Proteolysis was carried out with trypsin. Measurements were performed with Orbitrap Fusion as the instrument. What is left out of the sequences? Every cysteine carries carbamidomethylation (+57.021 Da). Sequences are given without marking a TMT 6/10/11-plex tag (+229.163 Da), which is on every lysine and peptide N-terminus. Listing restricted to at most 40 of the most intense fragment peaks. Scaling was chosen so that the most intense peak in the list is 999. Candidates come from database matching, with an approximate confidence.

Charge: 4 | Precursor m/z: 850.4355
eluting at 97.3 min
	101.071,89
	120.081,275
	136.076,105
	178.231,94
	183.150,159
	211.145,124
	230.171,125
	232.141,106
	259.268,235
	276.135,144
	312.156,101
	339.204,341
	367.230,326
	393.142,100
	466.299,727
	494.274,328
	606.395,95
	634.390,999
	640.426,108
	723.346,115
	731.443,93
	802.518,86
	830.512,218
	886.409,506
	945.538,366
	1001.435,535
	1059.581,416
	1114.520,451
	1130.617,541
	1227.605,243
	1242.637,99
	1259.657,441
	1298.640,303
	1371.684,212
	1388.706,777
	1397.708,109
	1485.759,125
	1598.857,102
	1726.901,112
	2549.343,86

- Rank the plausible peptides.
  HVPAPVDNAEEPLQFQVALLDYNDYVGR
Chance of being right: 0.99
Alternatives: none

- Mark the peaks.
  101.071 Q immonium, 120.081 F immonium, 136.076 Y immonium, 183.150 internal PL-CO, 211.145 internal PL, 230.171 tag ion, 232.141 y2, 276.135 internal QF, 312.156 internal PVD, 339.204 internal PLQ, 367.230 b1, 393.142 internal DYN, 466.299 b2, 494.274 y4, 606.395 a4, 634.390 b4, 723.346 y6, 731.443 b5, 802.518 a6, 830.512 b6, 886.409 y7, 945.538 b7, 1001.435 y8, 1059.581 b8, 1114.520 y9, 1130.617 b9, 1227.605 y10, 1242.637 b10-NH3, 1259.657 b10, 1298.640 y11, 1371.684 b11-NH3, 1388.706 b11, 1397.708 y12, 1485.759 b12, 1598.857 b13, 1726.901 b14